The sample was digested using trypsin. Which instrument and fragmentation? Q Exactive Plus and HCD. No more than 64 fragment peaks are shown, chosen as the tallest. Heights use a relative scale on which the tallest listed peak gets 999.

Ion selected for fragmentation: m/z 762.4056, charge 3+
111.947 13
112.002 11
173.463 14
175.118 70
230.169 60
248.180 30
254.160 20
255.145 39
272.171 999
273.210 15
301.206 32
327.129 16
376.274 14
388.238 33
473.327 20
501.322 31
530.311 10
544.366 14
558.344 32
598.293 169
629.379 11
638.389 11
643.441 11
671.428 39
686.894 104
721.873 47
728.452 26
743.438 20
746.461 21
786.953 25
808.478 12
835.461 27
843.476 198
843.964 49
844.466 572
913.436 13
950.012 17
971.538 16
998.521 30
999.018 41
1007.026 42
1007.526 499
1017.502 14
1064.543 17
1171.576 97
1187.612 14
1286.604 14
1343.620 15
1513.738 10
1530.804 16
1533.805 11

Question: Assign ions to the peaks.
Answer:
175.12: y1
230.17: tag ion
254.16: y2-H2O
255.15: y2-NH3
272.17: y2
273.21: a1
301.21: b1
327.13: internal-DPN
388.24: b2
473.33: a3
501.32: b3
530.31: internal-N[Deamidated]GK[TMT6plex]
558.34: b4
598.29: y5
629.38: b9(2+)
671.43: b5
686.89: b10(2+)
721.87: y11(2+)
728.45: b6
743.44: b11(2+)
786.95: b12(2+)
835.46: b13-H2O(2+)
843.48: b7
844.47: b13(2+)
913.44: y8
950.01: b15(2+)
998.52: b16-H2O(2+)
999.02: b16-NH3(2+)
1007.53: b16(2+)

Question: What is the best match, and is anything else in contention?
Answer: [TMT6plex]-ASLGLGN[Deamidated]GK[TMT6plex]DLSDPNDPR
Reliability: 99%

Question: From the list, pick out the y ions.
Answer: y1, y2, y5, y8 and y11.

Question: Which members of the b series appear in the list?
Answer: b1, b2, b3, b4, b5, b6, b7, b9, b10, b11, b12, b13, b15 and b16.

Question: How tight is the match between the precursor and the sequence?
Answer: We calculate m/z 762.4094, so the error is -5.0 ppm.